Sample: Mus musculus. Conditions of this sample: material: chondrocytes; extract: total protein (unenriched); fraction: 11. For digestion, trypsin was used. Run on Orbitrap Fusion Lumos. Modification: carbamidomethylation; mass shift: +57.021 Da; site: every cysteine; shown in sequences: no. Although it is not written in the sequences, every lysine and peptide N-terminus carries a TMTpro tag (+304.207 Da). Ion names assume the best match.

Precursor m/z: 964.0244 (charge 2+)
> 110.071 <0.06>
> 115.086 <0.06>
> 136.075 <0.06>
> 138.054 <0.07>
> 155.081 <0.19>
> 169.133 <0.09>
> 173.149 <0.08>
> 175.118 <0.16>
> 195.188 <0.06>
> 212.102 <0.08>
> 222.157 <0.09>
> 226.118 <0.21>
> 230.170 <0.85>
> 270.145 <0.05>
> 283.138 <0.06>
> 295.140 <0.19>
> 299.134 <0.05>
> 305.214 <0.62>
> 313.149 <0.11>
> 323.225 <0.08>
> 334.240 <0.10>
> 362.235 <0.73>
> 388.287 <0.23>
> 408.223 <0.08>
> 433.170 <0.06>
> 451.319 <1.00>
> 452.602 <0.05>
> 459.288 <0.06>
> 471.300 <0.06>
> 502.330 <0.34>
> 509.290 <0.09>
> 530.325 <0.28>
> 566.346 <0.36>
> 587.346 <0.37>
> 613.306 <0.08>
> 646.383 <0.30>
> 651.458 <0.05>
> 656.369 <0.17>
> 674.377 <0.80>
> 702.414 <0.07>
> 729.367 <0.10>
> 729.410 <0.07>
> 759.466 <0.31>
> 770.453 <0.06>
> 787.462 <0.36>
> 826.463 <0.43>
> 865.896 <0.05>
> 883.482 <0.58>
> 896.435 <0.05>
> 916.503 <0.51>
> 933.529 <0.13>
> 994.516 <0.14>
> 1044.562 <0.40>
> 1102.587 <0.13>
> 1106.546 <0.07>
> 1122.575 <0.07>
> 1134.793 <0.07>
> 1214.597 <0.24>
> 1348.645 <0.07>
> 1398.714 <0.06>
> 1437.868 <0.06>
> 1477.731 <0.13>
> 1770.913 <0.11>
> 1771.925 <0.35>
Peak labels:
immonium Y 136.075
internal GP 155.081
internal PAG 226.118
internal QGP 283.138
tag ion 305.214
internal PAGS 313.149
a_1 334.240
b_1 362.235
internal GPYD 433.170
y_1 451.319
b_2 459.288
a_3 502.330
b_3 530.325
y_2 566.346
b_4 587.346
a_5 646.383
b_5-H2O 656.369
b_5 674.377
y_3 729.410
a_6 759.466
b_6 787.462
y_4 826.463
y_5 883.482
b_7 916.503
y_6-NH3 994.516
b_8 1044.562
y_7-H2O 1122.575
Call: GPAGSIEQGPYDK
Confidence: 0.99
Modifications: only the fixed ones | Monoisotopic mass: 1926.0344 Da | Backbone bonds with an ion: 12 of 12 | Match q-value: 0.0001 | From protein: Chloride channel CLIC-like protein 1 (Clcc1, Q99LI2) | Position in protein: 402-414 | Observed mass: 1926.034 Da